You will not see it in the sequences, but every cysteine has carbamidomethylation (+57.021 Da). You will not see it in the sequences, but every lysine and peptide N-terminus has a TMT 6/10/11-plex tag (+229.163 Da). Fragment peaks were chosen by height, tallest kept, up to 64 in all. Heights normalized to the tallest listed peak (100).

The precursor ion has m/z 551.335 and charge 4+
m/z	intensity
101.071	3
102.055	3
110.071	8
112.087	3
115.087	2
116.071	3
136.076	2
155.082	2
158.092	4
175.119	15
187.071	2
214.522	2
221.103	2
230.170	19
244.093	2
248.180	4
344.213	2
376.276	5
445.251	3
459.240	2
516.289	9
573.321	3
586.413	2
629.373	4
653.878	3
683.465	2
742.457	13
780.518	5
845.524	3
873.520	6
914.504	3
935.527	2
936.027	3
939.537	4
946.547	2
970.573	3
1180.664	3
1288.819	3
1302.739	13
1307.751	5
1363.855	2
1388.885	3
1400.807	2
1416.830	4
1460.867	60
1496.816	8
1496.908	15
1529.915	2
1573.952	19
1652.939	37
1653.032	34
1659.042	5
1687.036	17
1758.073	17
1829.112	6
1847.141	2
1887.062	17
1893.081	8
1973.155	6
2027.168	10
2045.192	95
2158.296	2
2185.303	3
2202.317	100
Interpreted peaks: y1 +R = 175.12, y4 +AQA = 445.25, y5 +A = 516.29, y6 +I = 629.37, y7 +L = 742.46, y9 +GD = 914.50, y11 +KE = 1400.81, b1 +N = 344.21, b5 = 1288.82, b7 +GD = 1460.87, b8 +L = 1573.95, b9 +I = 1687.04, b10 +A = 1758.07, b11 +A = 1829.11, y1-NH3 = 158.09, b12-NH3++ = 970.57, a9 = 1659.04, parent = 2202.32, Q immonium = 101.07, E immonium = 102.06, R-NH3 immonium = 112.09, tag ion = 230.17
Candidates, best first:
#1 NTKKEGDLIAAQAR [99%]
PTMs: only the fixed ones | Chemical formula: C87[13C]12H171N24[15N]3O28 | Calculated monoisotopic mass: 2201.3101 Da | Intensity explained: 48% | Bond coverage: 9 of 13 | Neutral mass: 2201.311 Da | Residues whose order the peaks leave open: T2-K3, K4-E5, G6-D7, Q12-A13

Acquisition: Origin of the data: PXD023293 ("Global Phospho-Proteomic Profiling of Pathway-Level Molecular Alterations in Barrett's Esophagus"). This one is from Homo sapiens. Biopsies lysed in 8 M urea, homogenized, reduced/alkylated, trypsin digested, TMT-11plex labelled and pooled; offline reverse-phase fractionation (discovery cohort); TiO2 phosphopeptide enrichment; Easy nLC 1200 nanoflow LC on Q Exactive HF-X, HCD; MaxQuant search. Recorded for this sample: material: esophageal biopsy; multiplexed: Barrett's esophagus, paired adjacent normal and non-Barrett's control biopsies. The peptides come from proteins digested with trypsin. Instrument used: Q Exactive HF-X. Multiply charged fragments may be listed at their singly charged m/z, since the data were charge-deconvoluted.